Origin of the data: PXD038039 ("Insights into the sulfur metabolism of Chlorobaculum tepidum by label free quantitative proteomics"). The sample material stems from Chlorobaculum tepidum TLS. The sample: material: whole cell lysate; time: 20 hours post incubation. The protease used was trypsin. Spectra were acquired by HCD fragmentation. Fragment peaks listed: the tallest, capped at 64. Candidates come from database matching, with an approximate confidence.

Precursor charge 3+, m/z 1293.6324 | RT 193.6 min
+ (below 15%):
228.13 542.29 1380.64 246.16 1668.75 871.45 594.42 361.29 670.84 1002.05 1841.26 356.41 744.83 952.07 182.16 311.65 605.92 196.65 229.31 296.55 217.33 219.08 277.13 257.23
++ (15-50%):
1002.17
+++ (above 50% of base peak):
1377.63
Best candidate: NITNVSEIAQELEIILTAEEYQPEYDQQLEEAR
Probability: 0.60
Neutral mass: 3877.875 Da
Peak labels: 228.13: b2; 246.16: y2; 542.29: b5; 744.83: y12-NH3²⁺; 871.45: b8; 1377.63: y11; 1668.75: y13